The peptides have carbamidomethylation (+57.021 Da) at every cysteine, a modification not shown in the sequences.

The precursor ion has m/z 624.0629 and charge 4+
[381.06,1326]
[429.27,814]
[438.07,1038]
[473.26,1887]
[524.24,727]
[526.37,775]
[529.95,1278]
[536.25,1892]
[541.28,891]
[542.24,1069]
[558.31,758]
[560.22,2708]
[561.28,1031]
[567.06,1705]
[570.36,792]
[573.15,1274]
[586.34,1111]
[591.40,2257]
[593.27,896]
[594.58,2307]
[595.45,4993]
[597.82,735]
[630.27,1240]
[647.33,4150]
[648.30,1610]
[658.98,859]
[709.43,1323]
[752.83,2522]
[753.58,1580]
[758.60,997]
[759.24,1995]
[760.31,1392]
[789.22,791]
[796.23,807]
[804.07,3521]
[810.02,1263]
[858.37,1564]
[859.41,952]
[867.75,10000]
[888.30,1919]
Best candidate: DSRVTAEETSTKPSEDLSSPTKK
ID confidence: 99%
Calculated mass: 2492.2242 Da; Error: -0.7 ppm; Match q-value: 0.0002; Organism: Schizosaccharomyces pombe; Order not shown by the fragments: D1-A6, K12-E15, D16-L17, P20-K23
Fragment ions: y4 = 473.26 | y5-H2O or b5-NH3 = 542.24 | y5 = 560.22 | y5 13C = 561.28 | b6 = 630.27 | y6 = 647.33 | y6 13C = 648.30 | y12++ = 658.98 | y13++ = 709.43 | y14++ = 752.83 | b7 = 759.24 | b15++ = 810.02 | y8-NH3 or b16-H2O++ = 858.37 | y16++ or b16++ = 867.75 | b8 = 888.30

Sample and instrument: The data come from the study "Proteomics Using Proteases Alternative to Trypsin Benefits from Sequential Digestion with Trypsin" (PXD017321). Sample species: Schizosaccharomyces pombe OY26. Sample conditions: strain: oy26; material: whole cell lysate; extract: in-gel digest with AspN. Cleaved with Asp-N. The mass spectrometer used was LTQ Orbitrap Elite, with CID as the fragmentation method. Fragment masses are of low resolution, good to about 0.5 m/z.